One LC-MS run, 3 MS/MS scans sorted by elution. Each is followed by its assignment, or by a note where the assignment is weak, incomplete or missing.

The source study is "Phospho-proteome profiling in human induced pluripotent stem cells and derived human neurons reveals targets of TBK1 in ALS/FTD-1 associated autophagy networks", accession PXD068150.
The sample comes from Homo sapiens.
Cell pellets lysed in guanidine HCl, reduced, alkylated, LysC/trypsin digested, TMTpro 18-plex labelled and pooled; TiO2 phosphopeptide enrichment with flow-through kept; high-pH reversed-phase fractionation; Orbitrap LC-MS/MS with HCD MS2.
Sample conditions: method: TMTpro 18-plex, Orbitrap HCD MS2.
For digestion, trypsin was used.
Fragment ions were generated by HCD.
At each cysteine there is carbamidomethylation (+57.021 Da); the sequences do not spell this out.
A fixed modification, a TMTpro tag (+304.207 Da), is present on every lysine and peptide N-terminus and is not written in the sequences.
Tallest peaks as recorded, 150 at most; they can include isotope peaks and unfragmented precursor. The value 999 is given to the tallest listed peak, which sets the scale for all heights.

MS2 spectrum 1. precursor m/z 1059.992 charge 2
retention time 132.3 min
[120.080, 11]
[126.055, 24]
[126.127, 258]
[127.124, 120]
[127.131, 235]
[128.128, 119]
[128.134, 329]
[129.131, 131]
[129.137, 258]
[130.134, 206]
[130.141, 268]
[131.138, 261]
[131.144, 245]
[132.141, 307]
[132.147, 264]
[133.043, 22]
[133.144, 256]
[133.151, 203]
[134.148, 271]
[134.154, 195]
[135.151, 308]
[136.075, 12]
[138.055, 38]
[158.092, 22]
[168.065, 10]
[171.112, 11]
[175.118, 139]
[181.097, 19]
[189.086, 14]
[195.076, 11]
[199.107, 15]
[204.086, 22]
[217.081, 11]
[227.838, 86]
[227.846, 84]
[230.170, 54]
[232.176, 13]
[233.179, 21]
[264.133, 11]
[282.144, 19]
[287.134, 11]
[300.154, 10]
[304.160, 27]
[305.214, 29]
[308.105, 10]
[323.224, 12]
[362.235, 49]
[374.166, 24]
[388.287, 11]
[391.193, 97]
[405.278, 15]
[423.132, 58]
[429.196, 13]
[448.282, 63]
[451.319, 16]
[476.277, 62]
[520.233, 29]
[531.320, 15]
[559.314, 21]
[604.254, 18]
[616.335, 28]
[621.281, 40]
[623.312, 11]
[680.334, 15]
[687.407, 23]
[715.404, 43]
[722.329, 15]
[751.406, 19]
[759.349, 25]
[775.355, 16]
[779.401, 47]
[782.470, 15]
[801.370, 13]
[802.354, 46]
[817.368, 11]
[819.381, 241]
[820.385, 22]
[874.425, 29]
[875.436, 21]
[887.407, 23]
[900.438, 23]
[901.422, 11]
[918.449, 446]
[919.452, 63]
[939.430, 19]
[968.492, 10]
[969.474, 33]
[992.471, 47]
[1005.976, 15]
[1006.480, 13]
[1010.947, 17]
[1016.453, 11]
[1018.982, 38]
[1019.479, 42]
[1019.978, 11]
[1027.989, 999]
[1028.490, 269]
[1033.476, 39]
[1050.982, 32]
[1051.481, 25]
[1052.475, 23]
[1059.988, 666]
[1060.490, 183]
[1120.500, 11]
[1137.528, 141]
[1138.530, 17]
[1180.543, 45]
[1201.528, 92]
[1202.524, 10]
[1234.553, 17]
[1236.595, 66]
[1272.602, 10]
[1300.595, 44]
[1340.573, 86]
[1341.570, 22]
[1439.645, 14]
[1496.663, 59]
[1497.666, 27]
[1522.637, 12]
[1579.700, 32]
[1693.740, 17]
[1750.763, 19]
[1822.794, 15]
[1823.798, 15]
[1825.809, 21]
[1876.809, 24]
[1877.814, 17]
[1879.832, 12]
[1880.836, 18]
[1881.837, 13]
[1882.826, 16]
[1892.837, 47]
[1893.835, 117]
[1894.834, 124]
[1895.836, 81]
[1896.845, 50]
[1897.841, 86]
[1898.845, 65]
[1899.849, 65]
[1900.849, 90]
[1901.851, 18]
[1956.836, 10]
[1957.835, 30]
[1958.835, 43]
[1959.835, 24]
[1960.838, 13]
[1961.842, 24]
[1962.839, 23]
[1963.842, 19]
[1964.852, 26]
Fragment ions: 120.080 -> Imm-F | 126.127 -> reporter ion | 127.124 -> reporter ion | 127.131 -> reporter ion | 128.128 -> reporter ion | 128.134 -> reporter ion | 129.131 -> reporter ion | 129.137 -> reporter ion | 130.134 -> reporter ion | 130.141 -> reporter ion | 131.138 -> reporter ion | 131.144 -> reporter ion | 132.141 -> reporter ion | 132.147 -> reporter ion | 133.043 -> Imm-C(cam) | 133.144 -> reporter ion | 133.151 -> reporter ion | 134.148 -> reporter ion | 134.154 -> reporter ion | 135.151 -> reporter ion | 158.092 -> y1-NH3 | 175.118 -> y1 | 282.144 -> PTT-H2O internal | 287.134 -> y2-NH3 | 300.154 -> PTT internal | 304.160 -> y2 | 305.214 -> tag ion | 362.235 -> b1 | 374.166 -> y3-NH3 | 391.193 -> y3 | 423.132 -> CFD internal | 429.196 -> PTTE internal | 448.282 -> a2 | 476.277 -> b2 | 520.233 -> y4 | 559.314 -> b3-CH4SO | 604.254 -> y5-NH3 | 616.335 -> b4-CH4SO | 621.281 -> y5 | 623.312 -> b3 | 680.334 -> b4 | 715.404 -> b5-CH4SO | 722.329 -> y6 | 751.406 -> a5 | 779.401 -> b5 | 801.370 -> y7-H2O | 802.354 -> y7-NH3 | 819.381 -> y7 | 820.385 -> y7 iso1 | 875.436 -> b6-CH4SO | 900.438 -> y8-H2O | 901.422 -> y8-NH3 | 918.449 -> y8 | 919.452 -> y8 iso1 | 939.430 -> b6 | 1016.453 -> y9-NH3 | 1027.989 -> parent-CH4SO^2+ | 1028.490 -> parent-CH4SO^2+ iso1 | 1033.476 -> y9 | 1050.982 -> parent-H2O^2+ | 1051.481 -> parent-H2O^2+ iso1 | 1059.988 -> parent^2+ | 1060.490 -> parent^2+ iso1 | 1137.528 -> b8-CH4SO | 1138.530 -> b8-CH4SO iso1 | 1180.543 -> y10 | 1201.528 -> b8 | 1202.524 -> b8 iso1 | 1236.595 -> b9-CH4SO | 1272.602 -> a9 | 1300.595 -> b9 | 1340.573 -> y11 | 1341.570 -> y11 iso1 | 1439.645 -> y12 | 1496.663 -> y13 | 1497.666 -> y13 iso1 | 1579.700 -> y14-CH4SO | 1693.740 -> y15-CH4SO
Ranking:
1. GNM[Oxidation]GVCFDVPTTESER, 0.99

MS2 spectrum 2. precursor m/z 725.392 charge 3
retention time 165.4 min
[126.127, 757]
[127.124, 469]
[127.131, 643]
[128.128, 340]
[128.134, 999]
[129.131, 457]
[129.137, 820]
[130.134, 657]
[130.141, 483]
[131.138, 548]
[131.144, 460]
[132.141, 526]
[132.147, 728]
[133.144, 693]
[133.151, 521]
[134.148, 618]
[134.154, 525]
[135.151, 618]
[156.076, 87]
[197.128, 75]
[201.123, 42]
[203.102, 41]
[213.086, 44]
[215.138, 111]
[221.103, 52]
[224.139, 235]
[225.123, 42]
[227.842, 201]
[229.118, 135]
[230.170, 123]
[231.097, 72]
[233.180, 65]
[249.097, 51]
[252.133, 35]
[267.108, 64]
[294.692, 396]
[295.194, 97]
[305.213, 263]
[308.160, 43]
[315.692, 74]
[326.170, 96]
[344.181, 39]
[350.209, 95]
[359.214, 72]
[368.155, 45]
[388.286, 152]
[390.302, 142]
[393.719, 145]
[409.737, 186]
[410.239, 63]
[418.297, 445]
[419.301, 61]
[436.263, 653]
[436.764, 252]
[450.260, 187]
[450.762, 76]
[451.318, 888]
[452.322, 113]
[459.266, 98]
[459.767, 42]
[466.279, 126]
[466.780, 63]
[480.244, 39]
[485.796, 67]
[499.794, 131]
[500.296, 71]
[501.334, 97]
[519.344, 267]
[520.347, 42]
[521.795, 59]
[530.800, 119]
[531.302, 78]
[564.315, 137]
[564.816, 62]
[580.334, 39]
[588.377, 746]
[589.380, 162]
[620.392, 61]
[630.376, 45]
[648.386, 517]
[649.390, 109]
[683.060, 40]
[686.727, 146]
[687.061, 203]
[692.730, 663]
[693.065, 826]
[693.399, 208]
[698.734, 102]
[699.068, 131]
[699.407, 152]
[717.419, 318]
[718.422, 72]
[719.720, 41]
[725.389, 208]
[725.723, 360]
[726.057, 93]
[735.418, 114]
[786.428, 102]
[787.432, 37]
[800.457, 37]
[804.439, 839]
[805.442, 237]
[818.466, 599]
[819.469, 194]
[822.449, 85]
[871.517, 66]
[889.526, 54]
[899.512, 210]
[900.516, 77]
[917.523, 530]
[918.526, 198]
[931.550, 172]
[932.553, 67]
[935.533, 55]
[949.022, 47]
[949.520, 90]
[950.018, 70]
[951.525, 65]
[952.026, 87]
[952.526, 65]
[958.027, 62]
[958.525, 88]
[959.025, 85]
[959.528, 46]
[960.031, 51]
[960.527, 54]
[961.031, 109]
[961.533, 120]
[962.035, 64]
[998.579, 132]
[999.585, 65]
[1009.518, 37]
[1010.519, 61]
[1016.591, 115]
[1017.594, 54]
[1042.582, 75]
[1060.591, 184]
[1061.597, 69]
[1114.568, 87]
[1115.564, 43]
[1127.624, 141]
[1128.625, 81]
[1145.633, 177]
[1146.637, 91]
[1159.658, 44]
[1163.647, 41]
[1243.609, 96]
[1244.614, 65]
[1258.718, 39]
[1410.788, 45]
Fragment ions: 126.127 -> reporter ion | 127.124 -> reporter ion | 127.131 -> reporter ion | 128.128 -> reporter ion | 128.134 -> reporter ion | 129.131 -> reporter ion | 129.137 -> reporter ion | 130.134 -> reporter ion | 130.141 -> reporter ion | 131.138 -> reporter ion | 131.144 -> reporter ion | 132.141 -> reporter ion | 132.147 -> reporter ion | 133.144 -> reporter ion | 133.151 -> reporter ion | 134.148 -> reporter ion | 134.154 -> reporter ion | 135.151 -> reporter ion | 197.128 -> IT-H2O internal | 201.123 -> VE-CO internal | 203.102 -> TE-CO internal | 213.086 -> TE-H2O internal | 215.138 -> IT internal | 229.118 -> VE internal | 231.097 -> TE internal | 249.097 -> EH-H2O internal | 267.108 -> EH internal | 294.692 -> y2^2+ | 295.194 -> y2^2+ iso1 | 305.213 -> tag ion | 326.170 -> EIT-H2O internal | 344.181 -> EIT internal | 350.209 -> y3-H2O^2+ | 359.214 -> y3^2+ | 368.155 -> TEH internal | 390.302 -> a1 | 409.737 -> y4^2+ | 410.239 -> y4^2+ iso1 | 418.297 -> b1 | 419.301 -> b1 iso1 | 451.318 -> y1 | 452.322 -> y1 iso1 | 466.279 -> y5^2+ | 466.780 -> y5^2+ iso1 | 501.334 -> b2-H2O | 519.344 -> b2 | 520.347 -> b2 iso1 | 521.795 -> y6-H2O^2+ | 530.800 -> y6^2+ | 531.302 -> y6^2+ iso1 | 580.334 -> y7^2+ | 588.377 -> y2 | 589.380 -> y2 iso1 | 620.392 -> a3 | 630.376 -> b3-H2O | 648.386 -> b3 | 649.390 -> b3 iso1 | 692.730 -> parent-H3PO4^3+ | 693.065 -> parent-H3PO4^3+ iso1 | 693.399 -> parent-H3PO4^3+ iso2 | 699.407 -> y3-H2O | 717.419 -> y3 | 718.422 -> y3 iso1 | 719.720 -> parent-NH3^3+ | 725.389 -> parent^3+ | 725.723 -> parent^3+ iso1 | 726.057 -> parent^3+ iso2 | 735.418 -> b4 | 800.457 -> y4-H2O | 804.439 -> b5-H3PO4 | 805.442 -> b5-H3PO4 iso1 | 818.466 -> y4 | 819.469 -> y4 iso1 | 917.523 -> b6-H3PO4 | 918.526 -> b6-H3PO4 iso1 | 931.550 -> y5 | 932.553 -> y5 iso1 | 1016.591 -> b7-H3PO4 | 1017.594 -> b7-H3PO4 iso1 | 1042.582 -> y6-H2O | 1060.591 -> y6 | 1061.597 -> y6 iso1 | 1114.568 -> b7 | 1115.564 -> b7 iso1 | 1145.633 -> b8-H3PO4 | 1146.637 -> b8-H3PO4 iso1 | 1159.658 -> y7 | 1243.609 -> b8 | 1244.614 -> b8 iso1 | 1258.718 -> b9-H3PO4
Ranking:
1. ITESS[Phospho]LVEITEHK, 0.98

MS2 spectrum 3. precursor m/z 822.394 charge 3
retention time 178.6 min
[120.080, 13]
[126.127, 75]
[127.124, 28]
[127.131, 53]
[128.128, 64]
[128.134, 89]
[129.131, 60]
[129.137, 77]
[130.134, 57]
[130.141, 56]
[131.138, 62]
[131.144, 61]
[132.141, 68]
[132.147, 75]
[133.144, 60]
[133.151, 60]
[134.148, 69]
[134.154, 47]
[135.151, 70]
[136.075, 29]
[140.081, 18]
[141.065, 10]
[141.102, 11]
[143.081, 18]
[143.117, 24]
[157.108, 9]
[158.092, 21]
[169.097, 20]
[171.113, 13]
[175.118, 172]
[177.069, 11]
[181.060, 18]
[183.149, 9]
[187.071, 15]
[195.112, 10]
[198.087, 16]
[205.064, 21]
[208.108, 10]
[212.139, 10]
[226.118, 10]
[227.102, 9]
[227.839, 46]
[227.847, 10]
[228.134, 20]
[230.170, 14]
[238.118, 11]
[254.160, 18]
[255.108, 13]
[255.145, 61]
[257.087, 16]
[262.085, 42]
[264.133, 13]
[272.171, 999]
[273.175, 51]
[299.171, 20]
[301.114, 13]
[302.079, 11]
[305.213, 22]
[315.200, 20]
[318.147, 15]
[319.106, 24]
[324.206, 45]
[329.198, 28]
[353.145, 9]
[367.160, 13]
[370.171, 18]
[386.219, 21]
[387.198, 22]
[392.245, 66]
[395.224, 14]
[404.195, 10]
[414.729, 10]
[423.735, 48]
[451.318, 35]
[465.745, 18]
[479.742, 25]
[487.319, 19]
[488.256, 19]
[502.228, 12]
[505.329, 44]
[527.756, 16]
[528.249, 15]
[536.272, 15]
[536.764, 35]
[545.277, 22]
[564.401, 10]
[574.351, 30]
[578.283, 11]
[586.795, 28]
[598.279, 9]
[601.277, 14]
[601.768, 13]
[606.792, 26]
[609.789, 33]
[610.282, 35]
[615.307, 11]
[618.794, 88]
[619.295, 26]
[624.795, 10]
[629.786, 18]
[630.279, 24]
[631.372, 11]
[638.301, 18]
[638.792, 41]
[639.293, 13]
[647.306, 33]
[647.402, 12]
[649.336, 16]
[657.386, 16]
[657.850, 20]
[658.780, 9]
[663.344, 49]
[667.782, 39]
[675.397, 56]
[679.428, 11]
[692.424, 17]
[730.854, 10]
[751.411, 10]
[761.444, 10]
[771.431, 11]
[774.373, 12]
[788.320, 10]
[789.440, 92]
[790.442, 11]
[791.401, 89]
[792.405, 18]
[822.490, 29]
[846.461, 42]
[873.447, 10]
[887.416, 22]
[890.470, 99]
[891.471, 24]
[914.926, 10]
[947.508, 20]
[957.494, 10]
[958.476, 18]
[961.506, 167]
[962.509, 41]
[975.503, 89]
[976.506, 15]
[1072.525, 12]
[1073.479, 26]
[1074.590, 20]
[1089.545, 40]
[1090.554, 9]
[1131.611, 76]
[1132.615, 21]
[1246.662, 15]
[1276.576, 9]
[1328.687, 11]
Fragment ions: 126.127 -> reporter ion | 127.124 -> reporter ion | 127.131 -> reporter ion | 128.128 -> reporter ion | 128.134 -> reporter ion | 129.131 -> reporter ion | 129.137 -> reporter ion | 130.134 -> reporter ion | 130.141 -> reporter ion | 131.138 -> reporter ion | 131.144 -> reporter ion | 132.141 -> reporter ion | 132.147 -> reporter ion | 133.144 -> reporter ion | 133.151 -> reporter ion | 134.148 -> reporter ion | 134.154 -> reporter ion | 135.151 -> reporter ion | 136.075 -> Imm-Y | 143.117 -> GL-CO internal | 157.108 -> y1-H2O | 158.092 -> y1-NH3 | 171.113 -> GL internal | 175.118 -> y1 | 177.069 -> M[Oxidation]G-CO internal | 187.071 -> GE internal | 205.064 -> M[Oxidation]G internal | 228.134 -> VQ internal | 254.160 -> y2-H2O | 255.145 -> y2-NH3 | 262.085 -> NM[Oxidation] internal | 272.171 -> y2 | 273.175 -> y2 iso1 | 299.171 -> AVQ internal | 301.114 -> NGE internal | 305.213 -> tag ion | 318.147 -> M[Oxidation]GL internal | 319.106 -> NM[Oxidation]G internal | 370.171 -> y3-NH3 | 387.198 -> y3 | 392.245 -> b1 | 487.319 -> b2-H2O | 505.329 -> b2 | 574.351 -> b3-H3PO4 | 663.344 -> y5 | 675.397 -> b4-H3PO4 | 774.373 -> y6-NH3 | 789.440 -> b5-H3PO4 | 790.442 -> b5-H3PO4 iso1 | 791.401 -> y6 | 792.405 -> y6 iso1 | 846.461 -> b6-H3PO4 | 873.447 -> y7-NH3 | 887.416 -> b5 | 890.470 -> y7 | 891.471 -> y7 iso1 | 961.506 -> y8 | 962.509 -> y8 iso1 | 975.503 -> b7-H3PO4 | 976.506 -> b7-H3PO4 iso1 | 1073.479 -> b7 | 1074.590 -> y9 | 1089.545 -> b8-H3PO4 | 1090.554 -> b8-H3PO4 iso1 | 1131.611 -> y10 | 1132.615 -> y10 iso1 | 1328.687 -> y12-CH4SO
Ranking:
1. SLS[Phospho]TNGENM[Oxidation]GLAVQYLDPR, 0.80
2. SLST[Phospho]NGENM[Oxidation]GLAVQYLDPR, 0.15